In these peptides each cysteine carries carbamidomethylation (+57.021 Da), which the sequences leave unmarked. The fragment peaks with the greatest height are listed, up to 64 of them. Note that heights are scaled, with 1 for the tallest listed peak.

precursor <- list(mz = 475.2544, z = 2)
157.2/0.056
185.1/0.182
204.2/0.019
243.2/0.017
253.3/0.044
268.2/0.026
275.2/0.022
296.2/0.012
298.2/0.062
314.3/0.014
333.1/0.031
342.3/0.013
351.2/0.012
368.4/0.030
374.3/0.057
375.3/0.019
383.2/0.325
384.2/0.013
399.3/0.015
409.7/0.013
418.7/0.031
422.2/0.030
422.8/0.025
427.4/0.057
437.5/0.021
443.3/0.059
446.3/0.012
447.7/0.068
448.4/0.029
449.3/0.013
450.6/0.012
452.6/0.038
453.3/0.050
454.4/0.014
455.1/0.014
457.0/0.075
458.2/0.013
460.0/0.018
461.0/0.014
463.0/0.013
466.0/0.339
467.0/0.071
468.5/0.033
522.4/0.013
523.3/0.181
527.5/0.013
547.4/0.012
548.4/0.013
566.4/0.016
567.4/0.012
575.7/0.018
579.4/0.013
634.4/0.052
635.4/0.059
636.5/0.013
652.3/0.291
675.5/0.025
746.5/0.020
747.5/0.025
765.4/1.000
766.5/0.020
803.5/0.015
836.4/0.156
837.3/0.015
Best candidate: IALETM[Oxidation]AGK, near certain
Molecular formula: C40H72N10O14S
Error: -0.8 ppm
Cleavages seen: 7 of 8
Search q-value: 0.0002
Species: Staphylococcus aureus
Neutral mass: 948.494 Da
Order not shown by the fragments: G8-K9
Explained peaks:
a2 157.2
b2 185.1
y3 275.2
b3 298.2
y7^2+ 383.2
y8^2+ 418.7
y4 422.2
b4 427.4
prec-H2O^2+ 466.0
y5 523.3
y6-NH3 635.4
y6-NH3 isotope 636.5
y6 652.3
b6 675.5
b7 746.5
y7-H2O 747.5
y7 765.4
y7 isotope 766.5
y8 836.4
y8 isotope 837.3

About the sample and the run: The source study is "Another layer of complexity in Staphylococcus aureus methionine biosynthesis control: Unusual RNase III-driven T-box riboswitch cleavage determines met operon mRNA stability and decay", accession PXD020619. The sample is from Staphylococcus aureus subsp. aureus str. Newman. Sample details: strain: Newman; material: cells; medium: chemically defined medium without methionine; treatment: methionine addition after methionine deprivation; dose: 10 mM methionine; time: 60 min after methionine addition; method: Orbitrap Elite, label-free. The digesting enzyme was trypsin. Fragmentation type: CID. Fragment masses are of low resolution, good to about 0.5 m/z.